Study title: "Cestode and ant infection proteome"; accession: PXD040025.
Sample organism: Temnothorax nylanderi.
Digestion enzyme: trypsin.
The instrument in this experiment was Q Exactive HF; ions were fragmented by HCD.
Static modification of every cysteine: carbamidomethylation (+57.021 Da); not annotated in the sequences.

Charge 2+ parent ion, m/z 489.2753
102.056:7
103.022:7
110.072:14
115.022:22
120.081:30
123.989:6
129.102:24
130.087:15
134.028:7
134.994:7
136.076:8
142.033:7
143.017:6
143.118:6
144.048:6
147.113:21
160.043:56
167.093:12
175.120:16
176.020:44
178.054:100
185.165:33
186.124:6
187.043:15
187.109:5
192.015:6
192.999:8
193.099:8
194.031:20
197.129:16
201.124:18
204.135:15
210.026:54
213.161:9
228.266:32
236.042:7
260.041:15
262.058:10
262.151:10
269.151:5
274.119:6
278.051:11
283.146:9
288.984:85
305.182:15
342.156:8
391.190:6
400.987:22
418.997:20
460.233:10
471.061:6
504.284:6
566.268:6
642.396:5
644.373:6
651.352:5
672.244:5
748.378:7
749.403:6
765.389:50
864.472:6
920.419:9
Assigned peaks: 175.12 y1 +R; 262.15 y2 +S; 391.19 y3 +E; 504.28 y4 +L; 651.35 y5 +F; 765.39 y6 +N; 864.47 y7 +V; 213.16 b2 +LV; 185.17 a2; 102.06 Imm-E; 120.08 Imm-F
Match: LVNFLESR [high]
Theoretical neutral mass: 976.5342 Da | Precursor mass error: +1.9 ppm | Bonds covered: 7 of 7 | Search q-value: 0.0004 | Precursor neutral mass: 976.536 Da | Stretches of unproven order: none